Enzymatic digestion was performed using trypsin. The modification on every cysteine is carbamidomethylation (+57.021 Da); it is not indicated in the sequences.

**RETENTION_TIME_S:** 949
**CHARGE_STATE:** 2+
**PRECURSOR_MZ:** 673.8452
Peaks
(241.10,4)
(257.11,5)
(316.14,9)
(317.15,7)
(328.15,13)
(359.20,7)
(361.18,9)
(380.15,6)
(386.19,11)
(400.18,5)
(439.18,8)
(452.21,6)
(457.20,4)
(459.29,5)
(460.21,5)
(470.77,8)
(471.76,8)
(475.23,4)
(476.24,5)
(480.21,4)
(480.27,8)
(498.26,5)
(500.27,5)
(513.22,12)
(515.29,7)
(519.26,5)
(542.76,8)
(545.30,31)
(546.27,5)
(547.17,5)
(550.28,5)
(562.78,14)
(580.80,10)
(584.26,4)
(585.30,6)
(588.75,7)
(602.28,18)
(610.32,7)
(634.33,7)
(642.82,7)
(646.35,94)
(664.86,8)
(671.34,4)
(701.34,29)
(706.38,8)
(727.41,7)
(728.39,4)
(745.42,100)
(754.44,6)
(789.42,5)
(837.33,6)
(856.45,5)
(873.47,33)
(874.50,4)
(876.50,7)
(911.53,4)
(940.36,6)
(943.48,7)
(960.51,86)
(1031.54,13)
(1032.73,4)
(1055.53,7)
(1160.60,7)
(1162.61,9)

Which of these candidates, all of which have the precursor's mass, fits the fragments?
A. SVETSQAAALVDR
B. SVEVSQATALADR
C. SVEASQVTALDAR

C.

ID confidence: 99%
Ions assigned:
- 361.18: y(3)
- 471.76: y(9)-H2O++
- 545.30: y(5)
- 580.80: y(11)++
- 584.26: b(6)-H2O
- 602.28: b(6)
- 646.35: y(6)
- 701.34: b(7)
- 727.41: y(7)-H2O
- 728.39: y(7)-NH3
- 745.42: y(7)
- 856.45: y(8)-NH3
- 873.47: y(8)
- 943.48: y(9)-NH3
- 960.51: y(9)
- 1031.54: y(10)
- 1160.60: y(11)